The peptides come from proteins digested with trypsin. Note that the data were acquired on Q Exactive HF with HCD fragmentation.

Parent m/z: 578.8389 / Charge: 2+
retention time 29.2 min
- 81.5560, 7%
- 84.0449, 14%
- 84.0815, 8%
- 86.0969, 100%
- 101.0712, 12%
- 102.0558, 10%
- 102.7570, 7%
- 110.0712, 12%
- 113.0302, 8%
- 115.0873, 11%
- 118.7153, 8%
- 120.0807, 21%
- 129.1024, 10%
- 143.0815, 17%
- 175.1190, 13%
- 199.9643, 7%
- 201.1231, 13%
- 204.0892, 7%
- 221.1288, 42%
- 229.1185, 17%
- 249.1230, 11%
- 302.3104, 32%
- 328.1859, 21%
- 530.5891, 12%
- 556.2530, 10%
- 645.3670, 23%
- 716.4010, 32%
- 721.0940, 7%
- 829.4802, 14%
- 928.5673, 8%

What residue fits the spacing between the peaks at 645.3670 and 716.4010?
A residue mass of 71.0371, that of alanine (A), matches the observed gap of 71.0340.

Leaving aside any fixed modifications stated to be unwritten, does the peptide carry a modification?
No modification to report.

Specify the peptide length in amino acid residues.
It has 11 residues.

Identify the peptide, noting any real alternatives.
#1 LDVIAGNVVTR 99%

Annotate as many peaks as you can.
86.0969,immonium L/I
175.1190,y1
201.1231,a2
229.1185,b2
328.1859,b3
645.3670,y6
716.4010,y7
829.4802,y8
928.5673,y9

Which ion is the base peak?
The ion at m/z 86.0969 is immonium L/I, corresponding to the immonium ion of leucine or isoleucine.

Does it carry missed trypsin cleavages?
No, none.

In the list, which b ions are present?
b2 and b3.

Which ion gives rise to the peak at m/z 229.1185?
m/z 229.1185 corresponds to b2, i.e. the first 2 residues (LD), charge 1+.